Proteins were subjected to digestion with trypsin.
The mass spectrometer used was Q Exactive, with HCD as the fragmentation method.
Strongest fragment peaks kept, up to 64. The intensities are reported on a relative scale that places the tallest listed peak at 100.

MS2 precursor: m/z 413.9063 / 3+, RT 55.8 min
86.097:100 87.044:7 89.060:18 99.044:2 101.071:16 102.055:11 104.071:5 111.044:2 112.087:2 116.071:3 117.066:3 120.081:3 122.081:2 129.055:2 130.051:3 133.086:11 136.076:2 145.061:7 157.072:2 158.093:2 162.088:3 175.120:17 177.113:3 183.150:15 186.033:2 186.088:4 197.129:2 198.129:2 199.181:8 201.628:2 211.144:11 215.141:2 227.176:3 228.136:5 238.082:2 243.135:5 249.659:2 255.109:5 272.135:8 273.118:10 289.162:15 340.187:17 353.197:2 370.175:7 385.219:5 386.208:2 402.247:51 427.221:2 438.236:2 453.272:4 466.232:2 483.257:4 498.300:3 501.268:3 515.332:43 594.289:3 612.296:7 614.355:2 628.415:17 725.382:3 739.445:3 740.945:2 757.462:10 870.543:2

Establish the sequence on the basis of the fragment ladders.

For the precursor at m/z 413.9063 in charge state 3+, the neutral mass is 1238.697 Da.

y series read C-terminus first; origin at water plus a proton (19.018):
y1 175.120: +156.102 = R
y2 289.162: +114.042 = N
y3 402.247: +113.085 = L/I
y4 515.332: +113.085 = L/I
y5 628.415: +113.083 = L/I
y6 757.462: +129.047 = E
y7 870.543: +113.081 = L/I
Interval from the last y ion to the full peptide (MH+): 369.16 = an unread stretch

b ladder (N-terminus first), start = proton (1.007):
b2 145.061: +144.054 = a gap (could be G + S, in either order)
b3 273.118: +128.057 = Q
b4 370.175: +97.057 = P
b5 483.257: +113.082 = L/I
b6 612.296: +129.039 = E
b7 725.382: +113.086 = L/I

Combined: [144.054 Da]QPLELLLNR. These steps give only the mass of each gap. L is written for L/I.

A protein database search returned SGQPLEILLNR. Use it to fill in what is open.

Gap 144.054 -> SG (144.053)
Total: 1238.698 Da calculated, 1238.697 Da from the precursor.

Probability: 99%
Explained peaks: 86.10 -> imm L/I, 101.07 -> imm Q, 102.06 -> imm E, 112.09 -> imm R-NH3, 117.07 -> a2+, 145.06 -> b2+, 158.09 -> y1-NH3+, 175.12 -> y1+, 183.15 -> int PL-CO, 186.09 -> int GQ, 199.18 -> int IL-CO, 201.63 -> y3++, 211.14 -> int PL, 215.14 -> int LE-CO, 227.18 -> int IL, 228.14 -> int LN, 243.14 -> int LE, 249.66 -> y4-NH3++, 255.11 -> b3-H2O+, 272.14 -> y2-NH3+, 273.12 -> b3+, 289.16 -> y2+, 340.19 -> int PLE, 370.18 -> b4+, 385.22 -> y3-NH3+, 402.25 -> y3+, 453.27 -> int PLEI, 466.23 -> b5-NH3+, 483.26 -> b5+, 498.30 -> y4-NH3+, 515.33 -> y4+, 594.29 -> b6-H2O+, 612.30 -> b6+, 628.42 -> y5+, 725.38 -> b7+, 739.45 -> y6-H2O+, 757.46 -> y6+, 870.54 -> y7+